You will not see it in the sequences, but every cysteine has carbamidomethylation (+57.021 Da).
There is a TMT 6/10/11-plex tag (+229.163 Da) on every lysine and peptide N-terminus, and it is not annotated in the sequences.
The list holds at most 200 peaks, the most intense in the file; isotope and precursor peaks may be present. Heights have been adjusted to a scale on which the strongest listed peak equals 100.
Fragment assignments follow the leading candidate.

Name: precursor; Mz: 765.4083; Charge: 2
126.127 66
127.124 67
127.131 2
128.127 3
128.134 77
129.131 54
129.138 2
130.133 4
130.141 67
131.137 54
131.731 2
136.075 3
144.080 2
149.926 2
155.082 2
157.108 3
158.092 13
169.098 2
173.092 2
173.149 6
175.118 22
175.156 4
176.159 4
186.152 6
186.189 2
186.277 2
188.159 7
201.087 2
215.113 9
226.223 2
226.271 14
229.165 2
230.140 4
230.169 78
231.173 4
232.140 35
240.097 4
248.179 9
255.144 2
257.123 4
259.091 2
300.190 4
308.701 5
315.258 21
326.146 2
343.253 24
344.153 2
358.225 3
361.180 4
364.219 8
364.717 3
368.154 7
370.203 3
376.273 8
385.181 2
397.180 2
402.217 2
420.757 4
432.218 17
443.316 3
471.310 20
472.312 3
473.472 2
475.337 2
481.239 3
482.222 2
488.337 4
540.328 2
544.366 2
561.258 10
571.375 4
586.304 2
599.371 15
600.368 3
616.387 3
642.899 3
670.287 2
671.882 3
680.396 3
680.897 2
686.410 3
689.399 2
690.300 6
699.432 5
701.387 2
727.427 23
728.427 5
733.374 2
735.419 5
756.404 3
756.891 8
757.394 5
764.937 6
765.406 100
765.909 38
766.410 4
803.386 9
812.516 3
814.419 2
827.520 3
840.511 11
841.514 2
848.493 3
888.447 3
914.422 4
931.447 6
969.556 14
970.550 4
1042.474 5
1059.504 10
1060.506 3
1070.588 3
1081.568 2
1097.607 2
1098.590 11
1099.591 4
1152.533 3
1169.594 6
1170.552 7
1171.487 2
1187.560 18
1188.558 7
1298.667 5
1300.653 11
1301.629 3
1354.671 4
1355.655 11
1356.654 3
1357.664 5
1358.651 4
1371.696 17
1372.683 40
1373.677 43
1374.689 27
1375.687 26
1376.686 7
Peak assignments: 175.118 -> y1 | 232.140 -> y2 | 361.180 -> y3 | 432.218 -> y4 | 561.258 -> y5 | 690.300 -> y6 | 803.386 -> y7 | 931.447 -> y8 | 1059.504 -> y9 | 1187.560 -> y10 | 343.253 -> b1 | 471.310 -> b2 | 599.371 -> b3 | 727.427 -> b4 | 840.511 -> b5 | 969.556 -> b6 | 1098.590 -> b7 | 1298.667 -> b9 | 157.108 -> y1-H2O | 158.092 -> y1-NH3 | 215.113 -> y2-NH3 | 344.153 -> y3-NH3 | 914.422 -> y8-NH3 | 1042.474 -> y9-NH3 | 1081.568 -> b7-NH3 | 315.258 -> a1 | 443.316 -> a2 | 571.375 -> a3 | 699.432 -> a4 | 812.516 -> a5 | 756.404 -> prec-H2O++ | 756.891 -> prec-NH3++ | 765.406 -> prec++ | 173.092 -> internal-EA-CO | 201.087 -> internal-EA | 257.123 -> internal-QQ | 259.091 -> internal-EE | 385.181 -> internal-QQQ | 230.169 -> whole tag | 126.127 -> reporter ion | 127.124 -> reporter ion | 127.131 -> reporter ion | 128.127 -> reporter ion | 128.134 -> reporter ion | 129.131 -> reporter ion | 129.138 -> reporter ion | 130.133 -> reporter ion | 130.141 -> reporter ion | 131.137 -> reporter ion | 231.173 -> whole tag M+1 | 472.312 -> b2 M+1 | 728.427 -> b4 M+1 | 757.394 -> prec-NH3++ M+1 | 765.909 -> prec++ M+1 | 766.410 -> prec++ M+2 | 841.514 -> b5 M+1 | 1060.506 -> y9 M+1 | 1099.591 -> b7 M+1 | 1188.558 -> y10 M+1
Possible sequences:
* LQQQLEEAEGR (secure)
Mods: only the fixed ones
Explained intensity: 70%
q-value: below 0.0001
Source protein: Tonsoku-like protein (TONSL, Q96HA7)
Location: 295-305
Neutral mass: 1528.802 Da

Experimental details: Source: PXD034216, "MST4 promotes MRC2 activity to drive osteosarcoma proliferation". The sample derives from Homo sapiens. Cleavage enzyme: trypsin. Measured on Orbitrap Fusion (HCD).